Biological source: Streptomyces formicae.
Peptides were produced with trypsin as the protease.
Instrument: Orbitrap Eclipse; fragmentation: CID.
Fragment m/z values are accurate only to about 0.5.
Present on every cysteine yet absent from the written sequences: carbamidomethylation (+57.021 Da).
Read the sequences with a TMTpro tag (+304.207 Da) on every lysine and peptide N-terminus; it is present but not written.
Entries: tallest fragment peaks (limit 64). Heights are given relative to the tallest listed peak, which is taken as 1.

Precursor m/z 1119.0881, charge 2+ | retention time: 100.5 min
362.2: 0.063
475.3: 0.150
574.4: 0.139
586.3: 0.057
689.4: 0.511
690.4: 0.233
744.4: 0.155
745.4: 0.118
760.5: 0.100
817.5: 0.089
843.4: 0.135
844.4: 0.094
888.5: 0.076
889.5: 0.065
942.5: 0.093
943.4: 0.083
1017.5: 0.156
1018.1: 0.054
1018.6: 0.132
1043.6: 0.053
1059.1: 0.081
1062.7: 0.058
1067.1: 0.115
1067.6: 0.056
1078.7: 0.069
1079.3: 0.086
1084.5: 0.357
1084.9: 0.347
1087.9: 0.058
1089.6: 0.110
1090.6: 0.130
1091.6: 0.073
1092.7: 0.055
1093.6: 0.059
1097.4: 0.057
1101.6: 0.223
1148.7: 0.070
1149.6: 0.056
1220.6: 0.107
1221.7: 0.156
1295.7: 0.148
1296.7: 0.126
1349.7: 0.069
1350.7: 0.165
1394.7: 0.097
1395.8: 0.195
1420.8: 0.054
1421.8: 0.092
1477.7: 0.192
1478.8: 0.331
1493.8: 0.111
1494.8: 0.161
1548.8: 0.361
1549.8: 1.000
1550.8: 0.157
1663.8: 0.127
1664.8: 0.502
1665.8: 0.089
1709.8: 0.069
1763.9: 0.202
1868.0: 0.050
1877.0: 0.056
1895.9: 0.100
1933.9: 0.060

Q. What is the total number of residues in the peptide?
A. 19 residues.

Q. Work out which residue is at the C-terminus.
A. R, that is, arginine.

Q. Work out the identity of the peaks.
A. 586.3 = y_5, 744.4 = y_7 +SA, 843.4 = y_8 +V, 942.5 = y_9 +V, 1089.6 = y_10 +F, 1220.6 = y_11 +M, 1349.7 = y_12 +E, 1420.8 = y_13 +A, 1477.7 = y_14 +G, 1548.8 = y_15 +A, 1663.8 = y_16 +D, 362.2 = b_1 +G, 475.3 = b_2 +L, 574.4 = b_3 +V, 689.4 = b_4 +D, 760.5 = b_5 +A, 817.5 = b_6 +G, 888.5 = b_7 +A, 1017.5 = b_8 +E, 1148.7 = b_9 +M, 1295.7 = b_10 +F, 1394.7 = b_11 +V, 1493.8 = b_12 +V, 1877.0 = b_16-H2O, 690.4 = b_4 isotope, 844.4 = y_8 isotope, 1149.6 = b_9 isotope, 1296.7 = b_10 isotope

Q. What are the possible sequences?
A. GLVDAGAEMFVVSAGWPAR
Conf.: 0.99